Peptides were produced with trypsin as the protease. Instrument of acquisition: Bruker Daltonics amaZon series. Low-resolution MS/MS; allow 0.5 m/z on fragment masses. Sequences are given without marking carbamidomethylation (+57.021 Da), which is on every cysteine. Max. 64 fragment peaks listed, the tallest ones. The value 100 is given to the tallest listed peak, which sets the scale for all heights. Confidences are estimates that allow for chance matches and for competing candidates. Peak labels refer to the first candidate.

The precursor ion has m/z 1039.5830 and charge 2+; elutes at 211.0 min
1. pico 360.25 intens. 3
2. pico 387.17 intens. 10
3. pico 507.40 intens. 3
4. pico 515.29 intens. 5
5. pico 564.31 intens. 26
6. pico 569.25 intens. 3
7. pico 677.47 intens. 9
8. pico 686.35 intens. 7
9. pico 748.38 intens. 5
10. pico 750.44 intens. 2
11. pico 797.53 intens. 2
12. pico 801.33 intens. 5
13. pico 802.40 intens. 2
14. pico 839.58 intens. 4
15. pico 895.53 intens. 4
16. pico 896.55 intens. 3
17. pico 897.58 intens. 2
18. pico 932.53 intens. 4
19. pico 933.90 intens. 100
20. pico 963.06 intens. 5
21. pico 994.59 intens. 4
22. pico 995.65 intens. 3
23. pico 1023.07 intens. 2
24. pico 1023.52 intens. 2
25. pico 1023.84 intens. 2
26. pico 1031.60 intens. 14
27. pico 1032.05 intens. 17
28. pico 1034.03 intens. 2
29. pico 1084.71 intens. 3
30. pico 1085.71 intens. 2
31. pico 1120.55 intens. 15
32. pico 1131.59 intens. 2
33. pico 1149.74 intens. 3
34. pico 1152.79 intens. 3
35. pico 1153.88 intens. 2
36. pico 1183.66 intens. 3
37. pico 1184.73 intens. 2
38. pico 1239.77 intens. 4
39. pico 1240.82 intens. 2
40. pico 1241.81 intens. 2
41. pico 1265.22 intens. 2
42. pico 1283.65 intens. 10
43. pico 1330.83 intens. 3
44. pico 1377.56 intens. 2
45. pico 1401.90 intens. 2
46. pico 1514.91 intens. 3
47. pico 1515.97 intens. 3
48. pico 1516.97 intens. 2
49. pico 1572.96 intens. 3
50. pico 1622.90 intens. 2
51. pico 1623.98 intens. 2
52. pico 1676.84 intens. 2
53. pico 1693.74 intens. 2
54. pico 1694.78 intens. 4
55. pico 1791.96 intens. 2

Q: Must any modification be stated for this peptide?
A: No, none to report.

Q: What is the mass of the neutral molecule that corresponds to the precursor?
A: 2077.151 Da, i.e. (m/z − 1.00728) × 2.

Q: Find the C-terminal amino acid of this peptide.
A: R = arginine.

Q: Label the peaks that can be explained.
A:
y3 +ANR	360.25
y4 +F	507.40
y5 +G	564.31
y6 +L	677.47
y7 +A	748.38
y8 +F	895.53
y9 +V	994.59
y11 +SA	1152.79
y12 +S	1239.77
y18(2+)	933.90
b8	839.58
b11 +SSA	1084.71
b12 +V	1183.66
b13 +F	1330.83
b14 +A	1401.90
b15 +L	1514.91
b11 M+1	1085.71
y11 M+1	1153.88
b12 M+1	1184.73
y12 M+1	1240.82
b15 M+1	1515.97

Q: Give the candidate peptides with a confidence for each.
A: IVPFGPDISSAVFALGFANR
P(correct): 99%